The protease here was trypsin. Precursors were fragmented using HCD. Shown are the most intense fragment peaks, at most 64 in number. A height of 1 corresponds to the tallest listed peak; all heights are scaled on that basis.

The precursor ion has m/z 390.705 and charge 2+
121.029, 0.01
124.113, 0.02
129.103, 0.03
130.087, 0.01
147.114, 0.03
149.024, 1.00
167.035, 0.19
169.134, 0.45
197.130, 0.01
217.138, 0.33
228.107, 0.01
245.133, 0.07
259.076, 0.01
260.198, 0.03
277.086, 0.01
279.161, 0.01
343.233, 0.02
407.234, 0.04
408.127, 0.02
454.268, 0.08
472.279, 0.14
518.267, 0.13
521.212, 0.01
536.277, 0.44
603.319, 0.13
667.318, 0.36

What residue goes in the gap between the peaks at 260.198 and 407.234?
The peaks are 147.036 apart, matching methionine (M) with oxidation with residue mass 147.035.

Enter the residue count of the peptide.
6 residues long.

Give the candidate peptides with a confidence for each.
* LMEM(+15.99)LK: 99%

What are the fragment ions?
y1-H2O at 129.103; y1-NH3 at 130.087; y1 at 147.114; a2 at 217.138; b2 at 245.133; int EM(+15.99)-H2O at 259.076; y2 at 260.198; int EM(+15.99) at 277.086; y3-CH4SO at 343.233; y3 at 407.234; int MEM(+15.99) at 408.127; y4-CH4SO at 472.279; y4-H2O at 518.267; b4 at 521.212; y4 at 536.277; y5-CH4SO at 603.319; y5 at 667.318

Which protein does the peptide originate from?
Metal transporter CNNM4 (CNNM4, Q6P4Q7), residues 341 to 346.

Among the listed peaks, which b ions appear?
b2 and b4.

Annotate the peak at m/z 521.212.
The peak at m/z 521.212 is the ion b4, which here means the first 4 residues (LMEM), charge 1+.

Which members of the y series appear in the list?
y1, y2, y3, y4 and y5.